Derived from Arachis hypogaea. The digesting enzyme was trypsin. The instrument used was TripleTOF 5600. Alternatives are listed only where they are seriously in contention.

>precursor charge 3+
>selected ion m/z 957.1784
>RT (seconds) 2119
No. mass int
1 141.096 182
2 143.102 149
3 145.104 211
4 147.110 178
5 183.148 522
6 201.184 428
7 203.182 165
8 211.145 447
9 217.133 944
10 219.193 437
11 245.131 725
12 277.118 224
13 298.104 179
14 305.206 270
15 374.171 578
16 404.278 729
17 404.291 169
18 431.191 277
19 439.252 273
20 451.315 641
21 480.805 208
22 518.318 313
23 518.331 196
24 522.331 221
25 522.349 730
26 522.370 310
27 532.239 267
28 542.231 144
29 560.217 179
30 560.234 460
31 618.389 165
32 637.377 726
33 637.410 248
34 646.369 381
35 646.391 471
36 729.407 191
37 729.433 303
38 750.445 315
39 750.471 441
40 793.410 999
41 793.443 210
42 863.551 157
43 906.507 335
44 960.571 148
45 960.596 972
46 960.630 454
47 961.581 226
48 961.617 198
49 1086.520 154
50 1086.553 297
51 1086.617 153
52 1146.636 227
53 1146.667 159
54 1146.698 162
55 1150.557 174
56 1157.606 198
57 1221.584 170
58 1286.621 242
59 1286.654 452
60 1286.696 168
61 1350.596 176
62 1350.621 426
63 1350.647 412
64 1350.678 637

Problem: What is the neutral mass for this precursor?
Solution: 2868.513 Da, which is the difference m/z − 1.00728 multiplied by 3.

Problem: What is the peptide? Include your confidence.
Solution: [iTRAQ8plex]-VNQM[Oxidation]IEDAEPFEGEPLLDAK[iTRAQ8plex]
ID confidence: confident, 99%
Other possibilities: none

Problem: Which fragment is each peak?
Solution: b4 793.410, y6 960.596, y2 522.349, b1 404.278, y3 637.377, y1 451.315, internal-EPF 374.171, b3 646.391, internal-PFEGE 560.234, b9-CH4SO 1286.654, y4 750.471, b9 1350.647, b5 906.507, b2 518.318, internal-PFEG 431.191, internal-PLLD 439.252, y6++ 480.805, b8-CH4SO 1157.606, b7 1150.557, b8 1221.584, a3 618.389, y8 1146.667, y5 863.551

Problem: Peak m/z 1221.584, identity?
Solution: The peak at m/z 1221.584 belongs to b8, i.e. the first 8 residues (VNQMIEDA), charge 1+.

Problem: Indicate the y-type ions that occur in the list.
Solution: y1, y2, y3, y4, y5, y6 and y8.

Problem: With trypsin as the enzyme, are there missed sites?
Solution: Missed cleavages: none.